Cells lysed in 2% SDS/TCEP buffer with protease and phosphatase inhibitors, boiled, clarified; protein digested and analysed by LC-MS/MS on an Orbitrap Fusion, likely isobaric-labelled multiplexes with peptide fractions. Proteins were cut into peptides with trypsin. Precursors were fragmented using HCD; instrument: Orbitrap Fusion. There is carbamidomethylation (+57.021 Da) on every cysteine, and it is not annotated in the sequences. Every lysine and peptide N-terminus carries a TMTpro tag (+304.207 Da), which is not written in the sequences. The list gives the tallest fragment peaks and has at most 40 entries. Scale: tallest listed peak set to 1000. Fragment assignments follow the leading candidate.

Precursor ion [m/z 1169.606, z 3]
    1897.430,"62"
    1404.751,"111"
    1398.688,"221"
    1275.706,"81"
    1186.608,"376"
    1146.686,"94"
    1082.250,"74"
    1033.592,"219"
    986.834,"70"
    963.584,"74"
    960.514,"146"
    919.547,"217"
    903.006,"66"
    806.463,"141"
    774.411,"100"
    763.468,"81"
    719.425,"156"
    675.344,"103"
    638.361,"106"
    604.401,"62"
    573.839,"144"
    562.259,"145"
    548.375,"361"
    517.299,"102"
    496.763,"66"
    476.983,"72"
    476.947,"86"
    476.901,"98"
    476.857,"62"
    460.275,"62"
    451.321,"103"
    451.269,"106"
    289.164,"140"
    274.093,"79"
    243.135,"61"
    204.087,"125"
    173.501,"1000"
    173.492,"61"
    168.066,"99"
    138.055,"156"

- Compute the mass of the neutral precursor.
  Evaluating 3 × (m/z − 1.00728) gives 3505.796 Da.

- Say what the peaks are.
  243.135 → int(LE)
289.164 → y3
562.259 → y6
604.401 → b3
675.344 → y7
719.425 → b4
774.411 → y8
806.463 → b5
919.547 → b6
960.514 → y10
1033.592 → b7
1146.686 → b8
1186.608 → y12
1275.706 → b9
1398.688 → y14
1404.751 → b10

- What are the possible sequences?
  1. SVLDSLNLEEIYNSVQPDPESVVLGTDGGR - 0.90

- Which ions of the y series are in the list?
  y3, y6, y7, y8, y10, y12 and y14.